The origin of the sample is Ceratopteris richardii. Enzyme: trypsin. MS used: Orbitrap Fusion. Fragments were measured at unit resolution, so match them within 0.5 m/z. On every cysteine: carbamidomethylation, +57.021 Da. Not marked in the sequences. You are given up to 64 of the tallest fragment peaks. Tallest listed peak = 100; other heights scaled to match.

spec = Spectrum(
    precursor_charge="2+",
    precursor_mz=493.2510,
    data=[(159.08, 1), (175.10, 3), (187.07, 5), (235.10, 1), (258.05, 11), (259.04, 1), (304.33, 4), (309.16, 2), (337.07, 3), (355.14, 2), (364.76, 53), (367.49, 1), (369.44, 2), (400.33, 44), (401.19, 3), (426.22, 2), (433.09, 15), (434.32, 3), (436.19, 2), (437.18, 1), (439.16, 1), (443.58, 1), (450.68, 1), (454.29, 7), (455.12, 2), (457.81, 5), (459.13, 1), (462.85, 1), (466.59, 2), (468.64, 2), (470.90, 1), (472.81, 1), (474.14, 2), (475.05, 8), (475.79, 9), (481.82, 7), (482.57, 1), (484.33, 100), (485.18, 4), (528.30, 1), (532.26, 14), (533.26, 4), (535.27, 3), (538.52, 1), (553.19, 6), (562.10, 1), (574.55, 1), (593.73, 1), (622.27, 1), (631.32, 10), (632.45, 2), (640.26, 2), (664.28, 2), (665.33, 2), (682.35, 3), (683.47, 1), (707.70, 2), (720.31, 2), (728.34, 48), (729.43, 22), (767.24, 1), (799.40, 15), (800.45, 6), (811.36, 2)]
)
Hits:
- ADAPVVEER [0.99]
Chemical formula: C41H68N12O16
Error: -0.2 ppm
Matched intensity: 82%
Bond coverage: 8 of 8
Protein match: Uncharacterized protein (KP509_16G006300, A0A8T2SYF5)
Annotated peaks:
| m/z | ion |
|---|---|
| 484.33 | parent-H2O^2 |
| 364.76 | y6^2 |
| 728.34 | y6 |
| 400.33 | y7^2 |
| 729.43 | y6 isotope |
| 433.09 | y3 |
| 799.40 | y7 |
| 532.26 | y4 |
| 258.05 | b3 |
| 631.32 | y5 |
| 454.29 | b5 |
| 800.45 | y7 isotope |
| 553.19 | b6 |
| 187.07 | b2 |
| 457.81 | y8^2 |
| 533.26 | y4 isotope |
| 337.07 | b4-H2O |
| 682.35 | b7 |
| 175.10 | y1 |
| 535.27 | b6-H2O |
| 455.12 | b5 isotope |
| 436.19 | b5-H2O |
| 632.45 | y5 isotope |
| 683.47 | b7 isotope |